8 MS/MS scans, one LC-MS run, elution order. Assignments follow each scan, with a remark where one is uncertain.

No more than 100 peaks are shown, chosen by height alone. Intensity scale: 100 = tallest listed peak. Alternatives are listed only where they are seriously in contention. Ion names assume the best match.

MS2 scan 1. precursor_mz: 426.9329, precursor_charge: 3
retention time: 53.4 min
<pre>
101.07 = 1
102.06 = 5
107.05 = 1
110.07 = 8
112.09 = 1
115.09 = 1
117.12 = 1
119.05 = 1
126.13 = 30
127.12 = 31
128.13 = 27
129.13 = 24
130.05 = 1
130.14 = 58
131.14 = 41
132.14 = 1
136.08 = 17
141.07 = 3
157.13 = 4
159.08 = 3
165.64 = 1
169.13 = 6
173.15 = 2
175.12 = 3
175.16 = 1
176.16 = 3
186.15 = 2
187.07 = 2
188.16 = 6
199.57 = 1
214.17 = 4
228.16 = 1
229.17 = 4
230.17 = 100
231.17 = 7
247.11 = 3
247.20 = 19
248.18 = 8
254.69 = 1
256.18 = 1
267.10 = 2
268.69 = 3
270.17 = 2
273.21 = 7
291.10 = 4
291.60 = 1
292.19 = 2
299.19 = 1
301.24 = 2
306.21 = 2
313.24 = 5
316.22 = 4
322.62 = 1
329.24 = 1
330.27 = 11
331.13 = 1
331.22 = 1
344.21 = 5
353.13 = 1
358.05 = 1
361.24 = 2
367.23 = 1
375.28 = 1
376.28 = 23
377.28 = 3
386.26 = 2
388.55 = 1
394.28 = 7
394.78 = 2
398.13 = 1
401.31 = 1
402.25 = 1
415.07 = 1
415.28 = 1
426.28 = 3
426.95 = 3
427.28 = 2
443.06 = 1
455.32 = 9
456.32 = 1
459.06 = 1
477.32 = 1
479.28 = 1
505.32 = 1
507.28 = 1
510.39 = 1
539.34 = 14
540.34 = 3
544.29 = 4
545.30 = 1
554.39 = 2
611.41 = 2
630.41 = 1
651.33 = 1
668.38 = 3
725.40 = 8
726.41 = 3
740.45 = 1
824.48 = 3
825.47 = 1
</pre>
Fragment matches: 376.28: y(1) +K(+229.16); 539.34: y(2) +Y; 270.17: y(2)++; 668.38: y(3) +E; 725.40: y(4) +G; 824.48: y(5) +V; 455.32: b(2) +K(+229.16)P; 228.16: b(2)++; 554.39: b(3) +V; 611.41: b(4) +G; 306.21: b(4)++; 740.45: b(5) +E; 268.69: b(3)-H2O++; 330.27: a(1); 102.06: imm(E); 136.08: imm(Y); 230.17: intact tag; 126.13: tag reporter; 127.12: tag reporter; 128.13: tag reporter; 129.13: tag reporter; 130.14: tag reporter; 131.14: tag reporter; 132.14: tag reporter isotope; 231.17: intact tag isotope; 377.28: y(1) isotope; 456.32: b(2) isotope; 540.34: y(2) isotope; 726.41: y(4) isotope
Putative peptide: K(+229.16)PVGEYK(+229.16)
P(correct): 0.65

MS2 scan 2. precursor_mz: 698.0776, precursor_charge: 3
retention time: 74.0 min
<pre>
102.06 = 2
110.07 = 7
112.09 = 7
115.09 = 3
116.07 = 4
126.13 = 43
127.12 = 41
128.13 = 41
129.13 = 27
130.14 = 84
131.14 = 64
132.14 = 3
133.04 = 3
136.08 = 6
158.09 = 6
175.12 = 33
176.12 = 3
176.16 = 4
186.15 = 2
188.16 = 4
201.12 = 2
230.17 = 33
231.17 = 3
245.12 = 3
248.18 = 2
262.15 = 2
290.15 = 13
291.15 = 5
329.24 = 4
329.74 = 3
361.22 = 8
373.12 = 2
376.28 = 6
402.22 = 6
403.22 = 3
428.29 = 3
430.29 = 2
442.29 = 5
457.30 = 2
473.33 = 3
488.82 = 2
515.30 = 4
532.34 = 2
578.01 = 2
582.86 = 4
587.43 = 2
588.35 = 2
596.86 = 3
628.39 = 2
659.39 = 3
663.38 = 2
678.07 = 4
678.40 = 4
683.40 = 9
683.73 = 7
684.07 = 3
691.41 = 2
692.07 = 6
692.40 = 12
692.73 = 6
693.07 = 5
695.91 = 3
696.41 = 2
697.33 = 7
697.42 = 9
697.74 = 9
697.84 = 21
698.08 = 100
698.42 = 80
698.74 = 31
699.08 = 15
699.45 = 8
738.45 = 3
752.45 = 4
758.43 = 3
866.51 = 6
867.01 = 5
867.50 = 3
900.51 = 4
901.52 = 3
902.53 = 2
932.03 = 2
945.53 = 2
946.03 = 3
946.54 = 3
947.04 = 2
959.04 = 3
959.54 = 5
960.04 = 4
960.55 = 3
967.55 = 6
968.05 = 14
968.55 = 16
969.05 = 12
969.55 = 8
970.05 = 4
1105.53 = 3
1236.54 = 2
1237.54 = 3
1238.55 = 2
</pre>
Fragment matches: nothing assigned
Putative peptide: unassigned

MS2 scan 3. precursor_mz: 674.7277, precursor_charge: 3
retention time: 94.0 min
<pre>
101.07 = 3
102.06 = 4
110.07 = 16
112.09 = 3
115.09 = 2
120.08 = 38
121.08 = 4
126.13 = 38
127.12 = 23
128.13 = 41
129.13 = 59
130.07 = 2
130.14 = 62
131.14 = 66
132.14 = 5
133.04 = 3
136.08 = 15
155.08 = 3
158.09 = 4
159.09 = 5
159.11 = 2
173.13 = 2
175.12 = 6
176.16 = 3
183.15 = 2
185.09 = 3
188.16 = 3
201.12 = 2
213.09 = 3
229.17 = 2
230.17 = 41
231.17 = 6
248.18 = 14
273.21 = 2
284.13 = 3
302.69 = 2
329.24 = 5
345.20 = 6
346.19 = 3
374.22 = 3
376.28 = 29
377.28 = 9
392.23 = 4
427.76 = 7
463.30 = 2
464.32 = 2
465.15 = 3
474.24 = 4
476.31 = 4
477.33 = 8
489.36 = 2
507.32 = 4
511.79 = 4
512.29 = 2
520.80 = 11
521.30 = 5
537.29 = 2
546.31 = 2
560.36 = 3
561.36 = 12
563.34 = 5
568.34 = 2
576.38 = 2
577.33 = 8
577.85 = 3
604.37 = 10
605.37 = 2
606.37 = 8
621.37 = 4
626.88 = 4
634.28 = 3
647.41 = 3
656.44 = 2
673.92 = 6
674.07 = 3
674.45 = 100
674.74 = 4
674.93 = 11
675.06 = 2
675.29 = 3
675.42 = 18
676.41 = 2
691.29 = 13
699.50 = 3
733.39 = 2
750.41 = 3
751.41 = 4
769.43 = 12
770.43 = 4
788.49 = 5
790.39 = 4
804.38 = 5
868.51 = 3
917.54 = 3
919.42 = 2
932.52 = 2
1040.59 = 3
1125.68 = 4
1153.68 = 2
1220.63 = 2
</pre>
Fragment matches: 376.28: y(1) +K(+229.16); 477.33: y(2) +T; 606.37: y(3) +E; 769.43: y(4) +Y; 868.51: y(5) +V; 392.23: b(4)++; 1040.59: b(7) +VAS; 520.80: b(7)++; 1153.68: b(8) +L; 577.33: b(8)++; 626.88: b(9)++ +V; 751.41: y(4)-H2O; 511.79: b(7)-H2O++; 568.34: b(8)-H2O++; 1125.68: a(8); 102.06: imm(E); 112.09: imm(R-NH3); 136.08: imm(Y); 159.09: imm(W); 230.17: intact tag; 126.13: tag reporter; 127.12: tag reporter; 128.13: tag reporter; 129.13: tag reporter; 130.14: tag reporter; 131.14: tag reporter; 132.14: tag reporter isotope; 231.17: intact tag isotope; 377.28: y(1) isotope; 512.29: b(7)-H2O++ isotope; 521.30: b(7)++ isotope; 770.43: y(4) isotope
Putative peptide: (+229.16)-RPWNVASLVYETK(+229.16) isolated at M+1
P(correct): 0.99
Explained intensity: 54%
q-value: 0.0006

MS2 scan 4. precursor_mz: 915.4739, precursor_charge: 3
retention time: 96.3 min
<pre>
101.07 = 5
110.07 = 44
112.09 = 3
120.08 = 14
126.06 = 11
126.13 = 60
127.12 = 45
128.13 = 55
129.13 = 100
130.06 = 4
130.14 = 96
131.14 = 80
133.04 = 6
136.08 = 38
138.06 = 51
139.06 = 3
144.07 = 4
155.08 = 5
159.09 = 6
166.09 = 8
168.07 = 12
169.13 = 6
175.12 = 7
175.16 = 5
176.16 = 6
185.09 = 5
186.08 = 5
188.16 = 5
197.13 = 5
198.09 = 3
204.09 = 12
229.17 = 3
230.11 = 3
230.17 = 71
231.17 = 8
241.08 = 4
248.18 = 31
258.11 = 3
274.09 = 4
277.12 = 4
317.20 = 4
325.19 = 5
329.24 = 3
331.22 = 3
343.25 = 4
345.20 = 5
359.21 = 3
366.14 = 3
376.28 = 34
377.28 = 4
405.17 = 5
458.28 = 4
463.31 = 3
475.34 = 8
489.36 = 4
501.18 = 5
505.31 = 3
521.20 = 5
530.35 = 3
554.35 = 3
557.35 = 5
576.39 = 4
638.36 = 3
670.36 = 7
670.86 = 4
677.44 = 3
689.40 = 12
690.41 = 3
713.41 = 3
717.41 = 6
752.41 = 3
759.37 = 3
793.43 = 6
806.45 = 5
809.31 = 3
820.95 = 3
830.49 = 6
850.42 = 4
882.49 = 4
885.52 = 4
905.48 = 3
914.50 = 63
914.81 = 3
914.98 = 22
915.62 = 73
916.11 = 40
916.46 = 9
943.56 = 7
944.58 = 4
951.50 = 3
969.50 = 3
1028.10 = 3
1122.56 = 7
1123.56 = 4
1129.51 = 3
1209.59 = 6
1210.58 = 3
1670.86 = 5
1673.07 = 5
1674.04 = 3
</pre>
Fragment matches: 376.28: y(1) +K(+229.16); 505.31: y(2) +E; 806.45: y(5) +SDV; 969.50: y(6) +Y; 554.35: b(4); 717.41: b(5) +Y; 830.49: b(6) +L; 670.36: b(11)++; 951.50: y(6)-H2O; 110.07: imm(H); 133.04: imm(C(cam)); 136.08: imm(Y); 230.17: intact tag; 126.13: tag reporter; 127.12: tag reporter; 128.13: tag reporter; 129.13: tag reporter; 130.14: tag reporter; 131.14: tag reporter; 231.17: intact tag isotope; 377.28: y(1) isotope; 670.86: b(11)++ isotope
Putative peptide: (+229.16)-GPGLYLIHGSDLYC(+57.02)YSDVEK(+229.16)
P(correct): 0.85
Explained intensity: 52%
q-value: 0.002
Protein match: Hemopexin (HPX, A0A8C0T7L3)
Cleavage: one end was not made by the enzyme

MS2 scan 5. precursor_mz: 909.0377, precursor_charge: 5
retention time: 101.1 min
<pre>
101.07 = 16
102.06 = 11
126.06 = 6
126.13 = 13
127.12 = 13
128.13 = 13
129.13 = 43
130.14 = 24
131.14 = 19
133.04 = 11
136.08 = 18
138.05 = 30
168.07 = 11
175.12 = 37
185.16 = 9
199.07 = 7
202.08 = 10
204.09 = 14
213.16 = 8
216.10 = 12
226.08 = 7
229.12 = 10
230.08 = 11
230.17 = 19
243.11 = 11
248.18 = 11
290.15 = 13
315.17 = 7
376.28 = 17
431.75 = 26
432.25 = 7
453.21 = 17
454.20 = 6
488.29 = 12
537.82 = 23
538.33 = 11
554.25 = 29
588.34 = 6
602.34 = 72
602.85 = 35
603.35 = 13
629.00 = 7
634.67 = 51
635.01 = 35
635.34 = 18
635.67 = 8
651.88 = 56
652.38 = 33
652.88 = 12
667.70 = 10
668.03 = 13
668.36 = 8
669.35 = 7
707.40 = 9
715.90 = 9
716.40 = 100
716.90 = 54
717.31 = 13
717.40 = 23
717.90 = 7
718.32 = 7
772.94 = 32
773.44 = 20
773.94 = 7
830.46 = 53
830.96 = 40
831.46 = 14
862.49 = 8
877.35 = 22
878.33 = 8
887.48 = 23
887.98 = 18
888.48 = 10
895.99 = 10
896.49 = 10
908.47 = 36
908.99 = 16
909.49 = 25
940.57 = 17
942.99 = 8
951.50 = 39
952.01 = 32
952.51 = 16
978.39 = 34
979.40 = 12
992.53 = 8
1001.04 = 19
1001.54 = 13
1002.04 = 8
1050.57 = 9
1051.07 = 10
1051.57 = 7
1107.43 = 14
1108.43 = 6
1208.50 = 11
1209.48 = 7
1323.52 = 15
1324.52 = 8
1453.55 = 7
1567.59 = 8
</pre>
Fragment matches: 175.12: y(1) +R; 290.15: y(2) +D; 453.21: y(3) +Y; 554.25: y(4) +T; 717.31: y(5) +Y; 877.35: y(6) +C(+57.02); 978.39: y(7) +T; 1107.43: y(8) +E; 1208.50: y(9) +T; 1323.52: y(10) +D; 1567.59: y(12) +DE; 862.49: b(3) +(+229.16)-K(+229.16)C(+57.02)D; 431.75: b(3)++; 488.29: b(4)++ +L; 537.82: b(5)++ +V; 602.34: b(6)++ +E; 651.88: b(7)++ +V; 716.40: b(8)++ +E; 772.94: b(9)++ +L; 830.46: b(10)++ +D; 887.48: b(11)++ +N; 951.50: b(12)++ +Q; 1001.04: b(13)++ +V; 1050.57: b(14)++ +V; 707.40: b(8)-H2O++; 942.99: b(12)-NH3++; 992.53: b(13)-NH3++; 185.16: internal LV-CO; 202.08: internal SN; 213.16: internal LV; 216.10: internal SQ; 229.12: internal DL; 230.08: internal DN; 243.11: internal NQ; 315.17: internal SNL; 101.07: imm(Q); 102.06: imm(E); 133.04: imm(C(cam)); 136.08: imm(Y); 230.17: intact tag; 126.13: tag reporter; 127.12: tag reporter; 128.13: tag reporter; 129.13: tag reporter; 130.14: tag reporter; 131.14: tag reporter; 432.25: b(3)++ isotope; 538.33: b(5)++ isotope; 602.85: b(6)++ isotope; 603.35: b(6)++ 2nd isotope; 652.38: b(7)++ isotope; 652.88: b(7)++ 2nd isotope; 716.90: b(8)++ isotope; 717.40: b(8)++ 2nd isotope; 717.90: b(8)++ 3rd isotope; 718.32: y(5) isotope; 773.44: b(9)++ isotope; 773.94: b(9)++ 2nd isotope; 830.96: b(10)++ isotope; 831.46: b(10)++ 2nd isotope; 887.98: b(11)++ isotope; 888.48: b(11)++ 2nd isotope; 952.01: b(12)++ isotope; 952.51: b(12)++ 2nd isotope; 979.40: y(7) isotope; 1001.54: b(13)++ isotope; 1002.04: b(13)++ 2nd isotope; 1051.07: b(14)++ isotope; 1051.57: b(14)++ 2nd isotope; 1108.43: y(8) isotope; 1324.52: y(10) isotope
Putative peptide: (+229.16)-K(+229.16)C(+57.02)DLVEVELDNQVVIASQSNLC(+57.02)DEDTETC(+57.02)YTYDR isolated at M+1
P(correct): 0.85
Explained intensity: 77%
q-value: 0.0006
Protein match: Joining chain of multimeric IgA and IgM (JCHAIN, A0A8C0Q3V1)

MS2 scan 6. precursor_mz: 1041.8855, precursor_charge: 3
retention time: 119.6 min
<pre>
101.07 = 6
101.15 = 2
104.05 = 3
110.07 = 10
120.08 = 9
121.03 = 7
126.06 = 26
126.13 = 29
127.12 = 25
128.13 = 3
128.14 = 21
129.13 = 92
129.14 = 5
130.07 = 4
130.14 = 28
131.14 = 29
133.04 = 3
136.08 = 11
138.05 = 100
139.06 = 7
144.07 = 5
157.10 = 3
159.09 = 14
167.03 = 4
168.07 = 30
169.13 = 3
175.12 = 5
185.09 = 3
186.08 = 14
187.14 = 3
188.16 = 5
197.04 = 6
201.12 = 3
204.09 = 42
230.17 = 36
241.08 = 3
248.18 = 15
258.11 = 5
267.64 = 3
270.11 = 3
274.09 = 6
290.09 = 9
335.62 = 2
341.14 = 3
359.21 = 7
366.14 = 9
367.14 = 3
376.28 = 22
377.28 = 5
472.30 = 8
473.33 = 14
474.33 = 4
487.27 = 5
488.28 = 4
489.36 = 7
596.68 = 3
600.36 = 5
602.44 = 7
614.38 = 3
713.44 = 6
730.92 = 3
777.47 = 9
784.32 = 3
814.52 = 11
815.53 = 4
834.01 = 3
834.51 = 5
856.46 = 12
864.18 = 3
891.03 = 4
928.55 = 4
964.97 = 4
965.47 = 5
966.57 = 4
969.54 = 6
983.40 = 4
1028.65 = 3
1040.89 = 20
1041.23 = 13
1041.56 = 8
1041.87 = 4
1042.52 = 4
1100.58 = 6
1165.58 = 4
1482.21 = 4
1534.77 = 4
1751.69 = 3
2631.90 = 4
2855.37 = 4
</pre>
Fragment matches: 376.28: y(1) +K(+229.16); 489.36: y(2) +I; 602.44: y(3) +I; 814.52: y(5) +PD; 359.21: b(1) +(+229.16)-E; 472.30: b(2) +L; 856.46: b(6); 969.54: b(7) +L; 1100.58: b(8) +M; 101.07: imm(Q); 104.05: imm(M); 136.08: imm(Y); 159.09: imm(W); 230.17: intact tag; 126.13: tag reporter; 127.12: tag reporter; 128.13: tag reporter; 128.14: tag reporter; 129.13: tag reporter; 129.14: tag reporter; 130.14: tag reporter; 131.14: tag reporter; 377.28: y(1) isotope; 815.53: y(5) isotope
Putative peptide: (+229.16)-ELPTADLMQEW(+15.99)GDAVQYNPDIIK(+229.16) isolated at M+3
P(correct): 0.55
Other contenders: (+229.16)-ELPTADLM(+15.99)QEWGDAVQYNPDIIK(+229.16) isolated at M+3 (0.30)
The doubt is over which residue is modified.
Protein match: Complement component C8 beta chain (C8B, A0A8C0LYP7)

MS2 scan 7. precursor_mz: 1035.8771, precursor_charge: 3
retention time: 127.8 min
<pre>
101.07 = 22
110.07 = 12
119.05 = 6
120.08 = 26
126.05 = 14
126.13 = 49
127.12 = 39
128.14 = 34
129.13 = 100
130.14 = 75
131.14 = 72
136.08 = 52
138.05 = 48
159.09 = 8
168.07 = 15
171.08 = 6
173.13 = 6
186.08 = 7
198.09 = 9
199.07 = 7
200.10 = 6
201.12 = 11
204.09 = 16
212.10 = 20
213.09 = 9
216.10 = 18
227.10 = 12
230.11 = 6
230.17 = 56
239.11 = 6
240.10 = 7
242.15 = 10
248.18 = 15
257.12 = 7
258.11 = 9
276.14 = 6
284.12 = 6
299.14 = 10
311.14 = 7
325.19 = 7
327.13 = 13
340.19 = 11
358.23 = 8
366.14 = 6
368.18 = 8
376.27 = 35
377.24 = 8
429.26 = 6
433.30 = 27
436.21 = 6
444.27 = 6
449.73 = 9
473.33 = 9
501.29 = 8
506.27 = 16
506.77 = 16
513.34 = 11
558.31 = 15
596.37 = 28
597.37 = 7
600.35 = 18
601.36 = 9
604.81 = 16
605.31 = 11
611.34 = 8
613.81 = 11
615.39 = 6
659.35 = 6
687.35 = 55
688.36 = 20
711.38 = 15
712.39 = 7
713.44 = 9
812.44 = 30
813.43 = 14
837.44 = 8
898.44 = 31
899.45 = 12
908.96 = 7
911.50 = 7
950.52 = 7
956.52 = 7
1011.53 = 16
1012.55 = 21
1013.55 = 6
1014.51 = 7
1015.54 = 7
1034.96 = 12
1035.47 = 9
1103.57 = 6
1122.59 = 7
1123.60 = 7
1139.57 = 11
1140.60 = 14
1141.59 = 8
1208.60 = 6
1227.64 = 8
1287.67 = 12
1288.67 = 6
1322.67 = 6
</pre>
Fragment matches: 376.27: y(1) +K(+229.16); 433.30: y(2) +G; 596.37: y(3) +Y; 711.38: y(4) +D; 812.44: y(5) +T; 911.50: y(6) +V; 1012.55: y(7) +T; 506.77: y(7)++; 1140.60: y(8) +Q; 1287.67: y(9) +F; 1103.57: y(17)++; 358.23: b(1) +(+229.16)-Q; 429.26: b(2) +A; 558.31: b(3) +E; 687.35: b(4) +E; 898.44: b(6) +PN; 1011.53: b(7) +L; 1139.57: b(8) +Q; 1122.59: y(8)-H2O; 1208.60: b(9)-H2O; 1322.67: b(10)-NH3; 325.19: internal PNL; 101.07: imm(Q); 120.08: imm(F); 136.08: imm(Y); 230.17: intact tag; 126.13: tag reporter; 127.12: tag reporter; 128.14: tag reporter; 129.13: tag reporter; 130.14: tag reporter; 131.14: tag reporter; 597.37: y(3) isotope; 688.36: b(4) isotope; 712.39: y(4) isotope; 899.45: b(6) isotope; 1013.55: y(7) isotope; 1123.60: y(8)-H2O isotope; 1141.59: y(8) isotope; 1288.67: y(9) isotope
Putative peptide: (+229.16)-QAEEPNLQSLVSQYFQTVTDYGK(+229.16) isolated at M+2
P(correct): 0.99
Explained intensity: 62%
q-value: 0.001

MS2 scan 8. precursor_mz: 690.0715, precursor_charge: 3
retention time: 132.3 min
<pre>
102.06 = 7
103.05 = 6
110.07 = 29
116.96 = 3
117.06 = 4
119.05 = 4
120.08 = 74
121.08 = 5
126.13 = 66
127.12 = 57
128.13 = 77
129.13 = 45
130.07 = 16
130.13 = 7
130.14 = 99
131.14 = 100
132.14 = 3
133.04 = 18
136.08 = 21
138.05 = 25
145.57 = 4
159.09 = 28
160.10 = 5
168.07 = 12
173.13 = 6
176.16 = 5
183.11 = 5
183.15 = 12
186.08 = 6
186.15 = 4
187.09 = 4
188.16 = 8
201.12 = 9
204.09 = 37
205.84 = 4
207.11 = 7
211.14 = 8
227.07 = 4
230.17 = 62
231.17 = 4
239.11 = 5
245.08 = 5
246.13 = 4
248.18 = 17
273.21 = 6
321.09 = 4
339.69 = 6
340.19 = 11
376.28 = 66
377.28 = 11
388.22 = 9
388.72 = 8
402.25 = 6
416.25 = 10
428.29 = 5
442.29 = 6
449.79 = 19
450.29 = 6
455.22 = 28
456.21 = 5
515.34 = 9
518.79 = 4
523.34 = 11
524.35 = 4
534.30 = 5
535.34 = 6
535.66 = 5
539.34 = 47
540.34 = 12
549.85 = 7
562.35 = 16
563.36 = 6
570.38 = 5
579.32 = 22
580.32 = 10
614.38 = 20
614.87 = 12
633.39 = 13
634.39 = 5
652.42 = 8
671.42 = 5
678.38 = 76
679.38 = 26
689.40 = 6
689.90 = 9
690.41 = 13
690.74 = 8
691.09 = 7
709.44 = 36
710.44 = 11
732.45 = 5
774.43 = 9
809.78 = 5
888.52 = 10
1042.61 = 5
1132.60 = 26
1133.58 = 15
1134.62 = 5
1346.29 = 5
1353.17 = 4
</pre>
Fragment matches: 376.28: y(1) +K(+229.16); 539.34: y(2) +Y; 652.42: y(3) +I; 709.44: y(4) +G; 416.25: b(1) +(+229.16)-W; 579.32: b(2) +Y; 678.38: b(3) +V; 888.52: b(5) +PI; 1132.60: b(7) +ED; 340.19: internal PIE; 455.22: internal PIED; 102.06: imm(E); 136.08: imm(Y); 159.09: imm(W); 230.17: intact tag; 126.13: tag reporter; 127.12: tag reporter; 128.13: tag reporter; 129.13: tag reporter; 130.13: tag reporter; 130.14: tag reporter; 131.14: tag reporter; 132.14: tag reporter isotope; 160.10: imm(W) isotope; 231.17: intact tag isotope; 377.28: y(1) isotope; 456.21: internal PIED isotope; 540.34: y(2) isotope; 580.32: b(2) isotope; 679.38: b(3) isotope; 710.44: y(4) isotope
Putative peptide: (+229.16)-WYVPIEDLLGIYK(+229.16) isolated at M+1
P(correct): 0.99
Explained intensity: 60%
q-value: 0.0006
Protein match: Phosphatidylinositol-glycan-specific phospholipase D (GPLD1, A0A8P0PCS1)

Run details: Source organism: Canis lupus familiaris. The enzyme used for digestion was trypsin. The peptides were measured on Q Exactive Plus.